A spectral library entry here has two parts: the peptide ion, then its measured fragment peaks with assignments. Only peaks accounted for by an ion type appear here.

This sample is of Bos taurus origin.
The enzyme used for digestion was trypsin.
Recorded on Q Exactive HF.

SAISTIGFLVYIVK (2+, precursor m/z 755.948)
120.081	5649 [imm(F)]
129.103	7773 [y1-H2O]
136.076	2297 [imm(Y)]
147.113	3606 [y1]
159.077	3796 [b2]
183.113	1953 [internal-IS-H2O]
189.087	2262 [internal-ST]
201.124	6460 [internal-IS]
246.182	2795 [y2]
272.163	5078 [b3]
359.266	1987 [y3]
442.229	2559 [b5-H2O]
522.331	3765 [y4]
938.570	10000 [y8]
1051.662	2111 [y9]
1239.741	3816 [y11]
Posterior probability: 0.99

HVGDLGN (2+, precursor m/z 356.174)
72.081	464 [imm(V)]
86.097	3979 [imm(L/I)]
87.056	2561 [imm(N)]
88.040	2717 [imm(D)]
110.071	3035 [imm(H)]
116.034	334 [y1-NH3]
133.061	10000 [y1]
172.071	269 [y2-H2O]
173.056	3013 [y2-NH3]
190.082	1433 [y2]
209.140	1755 [a2]
237.134	2480 [b2]
272.124	159 [internal-VGD]
276.146	182 [b3-H2O]
294.155	319 [b3]
391.171	567 [b4-H2O]
409.182	4680 [b4]
494.272	690 [a5]
522.268	1000 [b5]
551.294	727 [a6]
561.278	276 [b6-H2O]
579.288	1278 [b6]
Posterior probability: 0.95

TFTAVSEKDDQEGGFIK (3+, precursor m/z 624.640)
129.102	2070 [y1-H2O]
130.087	783 [y1-NH3]
143.118	463 [internal-AV-CO]
145.098	487 [internal-TA-CO]
147.113	1658 [y1]
171.113	340 [internal-AV]
173.093	1180 [internal-TA]
221.128	10000 [a2]
249.123	2668 [b2]
260.197	776 [y2]
272.161	374 [internal-TAV]
332.162	676 [b3-H2O]
350.170	493 [b3]
403.199	491 [b4-H2O]
502.271	726 [b5-H2O]
521.309	693 [y5]
568.778	997 [y10^2]
650.351	829 [y6]
676.819	2400 [y12^2]
726.356	2627 [y13^2]
753.355	362 [y14-NH3^2]
761.871	1439 [y14^2]
778.408	510 [y7]
812.398	5142 [y15^2]
885.929	424 [y16^2]
893.444	446 [y8]
1008.461	1558 [y9]
1136.559	851 [y10]
1352.630	1119 [y12]
Posterior probability: 0.99